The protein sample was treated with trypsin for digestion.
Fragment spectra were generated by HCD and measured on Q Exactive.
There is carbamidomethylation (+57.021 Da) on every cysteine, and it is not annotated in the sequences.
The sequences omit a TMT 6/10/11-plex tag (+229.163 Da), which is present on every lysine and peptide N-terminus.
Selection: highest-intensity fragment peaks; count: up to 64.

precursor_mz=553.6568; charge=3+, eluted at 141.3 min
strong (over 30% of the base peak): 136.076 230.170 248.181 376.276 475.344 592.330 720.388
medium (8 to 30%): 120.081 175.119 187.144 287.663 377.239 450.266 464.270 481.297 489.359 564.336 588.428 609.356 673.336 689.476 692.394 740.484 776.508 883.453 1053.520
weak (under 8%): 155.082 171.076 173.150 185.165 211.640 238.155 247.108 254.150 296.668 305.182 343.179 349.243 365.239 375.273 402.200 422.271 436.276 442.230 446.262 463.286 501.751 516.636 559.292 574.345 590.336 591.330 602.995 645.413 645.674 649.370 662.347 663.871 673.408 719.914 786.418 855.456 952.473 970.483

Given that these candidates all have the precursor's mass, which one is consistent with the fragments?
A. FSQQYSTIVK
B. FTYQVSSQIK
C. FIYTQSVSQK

Option: A; peptide: FSQQYSTIVK.

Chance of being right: 99%
Annotated peaks:
- imm. F, 120.081
- imm. Y, 136.076
- intact tag, 230.170
- a1, 349.243
- y1, 376.276
- b1, 377.239
- a2, 436.276
- b2-H2O, 446.262
- b2, 464.270
- y2, 475.344
- a3, 564.336
- y3, 588.428
- b3, 592.330
- y4, 689.476
- a4, 692.394
- b4, 720.388
- y5, 776.508
- a5, 855.456
- b5, 883.453
- b6-H2O, 952.473
- b6, 970.483
- b7-H2O, 1053.520